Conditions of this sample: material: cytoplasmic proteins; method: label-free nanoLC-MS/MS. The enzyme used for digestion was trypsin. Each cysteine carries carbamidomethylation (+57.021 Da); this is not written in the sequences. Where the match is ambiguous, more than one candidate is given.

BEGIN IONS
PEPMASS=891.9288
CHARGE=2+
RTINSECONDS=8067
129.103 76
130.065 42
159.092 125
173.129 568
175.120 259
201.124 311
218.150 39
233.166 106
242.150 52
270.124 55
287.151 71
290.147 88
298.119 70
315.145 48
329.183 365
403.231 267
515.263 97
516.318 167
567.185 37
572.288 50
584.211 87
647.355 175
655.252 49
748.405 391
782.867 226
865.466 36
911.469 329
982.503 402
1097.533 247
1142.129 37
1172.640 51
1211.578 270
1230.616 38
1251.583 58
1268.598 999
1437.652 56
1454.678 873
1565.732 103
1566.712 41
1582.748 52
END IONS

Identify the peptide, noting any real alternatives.
SLQWGNDAYTMILDR
Estimated probability: 99%

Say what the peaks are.
y_1 175.120; y_2 290.147; y_3 403.231; y_4 516.318; y_5 647.355; y_6 748.405; y_7 911.469; y_8 982.503; y_9 1097.533; y_10 1211.578; y_11 1268.598; y_12 1454.678; y_13 1582.748; b_2 201.124; b_3 329.183; b_4 515.263; b_5 572.288; y_11-NH3 1251.583; y_12-NH3 1437.652; y_13-H2O^2+ 782.867; a_2 173.129; internal-LQ 242.150; internal-QW-CO 287.151; internal-QW 315.145; imm W 159.092

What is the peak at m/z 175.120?
That's y_1 at m/z 175.120, in other words the last residue (R), charge 1+.

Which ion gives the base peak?
m/z 1268.598, ion y_11, the last 11 residues (GNDAYTMILDR), charge 1+.